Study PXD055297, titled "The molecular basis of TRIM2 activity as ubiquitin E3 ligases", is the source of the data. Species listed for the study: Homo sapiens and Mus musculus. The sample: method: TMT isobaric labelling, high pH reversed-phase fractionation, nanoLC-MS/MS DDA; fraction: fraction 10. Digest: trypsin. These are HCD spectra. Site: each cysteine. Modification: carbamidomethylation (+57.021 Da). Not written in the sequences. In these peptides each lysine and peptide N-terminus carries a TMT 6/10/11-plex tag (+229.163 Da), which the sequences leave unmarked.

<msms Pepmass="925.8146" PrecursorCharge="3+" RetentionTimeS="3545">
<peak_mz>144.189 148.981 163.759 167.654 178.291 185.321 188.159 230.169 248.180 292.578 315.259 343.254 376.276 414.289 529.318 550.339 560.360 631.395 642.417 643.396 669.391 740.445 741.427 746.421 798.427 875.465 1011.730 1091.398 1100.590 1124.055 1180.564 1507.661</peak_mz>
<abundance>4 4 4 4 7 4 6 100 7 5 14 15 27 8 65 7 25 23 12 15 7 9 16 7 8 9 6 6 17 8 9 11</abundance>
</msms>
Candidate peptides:
* IADPDAVKPDDW[+3.9949]DEDAPSK (0.85)
Formula: C113[13C]12H194N25[15N]3O42; Theoretical neutral mass: 2774.4219 Da; Mass error: +0.0 ppm; Share of listed intensity explained: 75%; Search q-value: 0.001; Organism: Mus musculus; Observed mass: 2774.422 Da
Identified fragments: 230.169 whole tag, 315.259 a1, 343.254 b1, 376.276 y1, 414.289 b2, 529.318 b3, 560.360 y3, 631.395 y4, 643.396 internal-DAVK, 740.445 internal-PDAVK, 746.421 y5, 798.427 b11++, 875.465 y6, 1124.055 y16++, 1180.564 y8, 1507.661 y11